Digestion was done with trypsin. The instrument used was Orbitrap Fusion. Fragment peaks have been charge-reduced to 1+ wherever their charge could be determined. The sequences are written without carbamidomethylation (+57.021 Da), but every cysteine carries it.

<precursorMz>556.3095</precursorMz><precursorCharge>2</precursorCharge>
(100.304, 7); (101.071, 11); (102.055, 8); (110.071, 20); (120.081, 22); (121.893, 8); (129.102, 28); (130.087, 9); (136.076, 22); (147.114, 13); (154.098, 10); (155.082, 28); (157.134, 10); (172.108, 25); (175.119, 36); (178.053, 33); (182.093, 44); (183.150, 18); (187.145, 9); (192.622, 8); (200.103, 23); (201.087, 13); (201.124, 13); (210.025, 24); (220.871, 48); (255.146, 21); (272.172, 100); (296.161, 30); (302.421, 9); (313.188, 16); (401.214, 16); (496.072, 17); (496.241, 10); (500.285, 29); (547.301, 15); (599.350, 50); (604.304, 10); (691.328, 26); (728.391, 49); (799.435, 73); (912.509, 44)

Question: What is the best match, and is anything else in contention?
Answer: QALAEVVEPR
Probability correct: 99%

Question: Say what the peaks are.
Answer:
a(1)	101.071
imm(E)	102.055
a(2)	172.108
y(1)	175.119
b(2)-H2O	182.093
b(2)	200.103
int AE	201.087
y(2)-NH3	255.146
y(2)	272.172
b(3)-NH3	296.161
b(3)	313.188
y(3)	401.214
b(5)-NH3	496.241
y(4)	500.285
precursor-H2O 2+	547.301
y(5)	599.350
y(6)	728.391
y(7)	799.435
y(8)	912.509